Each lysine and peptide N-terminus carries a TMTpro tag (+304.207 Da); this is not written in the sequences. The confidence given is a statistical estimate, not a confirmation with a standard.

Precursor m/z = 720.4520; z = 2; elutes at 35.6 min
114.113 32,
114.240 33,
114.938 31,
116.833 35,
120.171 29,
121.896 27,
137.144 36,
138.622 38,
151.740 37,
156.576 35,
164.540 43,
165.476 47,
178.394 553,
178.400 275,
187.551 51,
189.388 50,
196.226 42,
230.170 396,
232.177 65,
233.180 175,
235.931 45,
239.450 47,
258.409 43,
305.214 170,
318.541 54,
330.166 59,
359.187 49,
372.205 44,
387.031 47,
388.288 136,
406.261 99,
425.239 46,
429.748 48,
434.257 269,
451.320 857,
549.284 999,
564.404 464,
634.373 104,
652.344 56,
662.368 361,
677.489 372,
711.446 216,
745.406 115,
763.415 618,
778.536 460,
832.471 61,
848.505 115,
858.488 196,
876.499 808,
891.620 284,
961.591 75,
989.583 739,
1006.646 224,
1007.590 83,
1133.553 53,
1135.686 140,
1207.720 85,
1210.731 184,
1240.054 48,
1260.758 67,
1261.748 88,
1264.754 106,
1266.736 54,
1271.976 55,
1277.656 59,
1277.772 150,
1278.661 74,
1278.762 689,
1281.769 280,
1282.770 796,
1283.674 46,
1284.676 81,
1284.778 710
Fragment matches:
y1 +K: 451.320
y2 +L: 564.404
y3 +L: 677.489
y4 +T: 778.536
y5 +I: 891.620
y6 +D: 1006.646
b1 +E: 434.257
b2 +D: 549.284
b3 +I: 662.368
b4 +T: 763.415
b5 +L: 876.499
b6 +L: 989.583
b4-H2O: 745.406
b5-H2O: 858.488
a1: 406.261
a3: 634.373
a5: 848.505
a6: 961.591
precursor-H2O++: 711.446
internal DIT: 330.166
intact tag: 305.214
Proposed peptide: EDITLLK (99%)
Modified residues: only the fixed ones; Explained intensity: 54%; Bonds covered: 6 of 6; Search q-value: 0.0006; Observed mass: 1438.889 Da; Order taken from the database: none

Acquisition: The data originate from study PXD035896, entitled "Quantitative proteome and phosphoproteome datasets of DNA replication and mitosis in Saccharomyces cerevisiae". Source organism: Saccharomyces cerevisiae. The sample: strain: W303; material: cells; genotype: wild type; medium: YEPD (yeast extract, peptone, glucose); method: TMT isobaric labelling. The digestion used trypsin. The fragments were produced by HCD.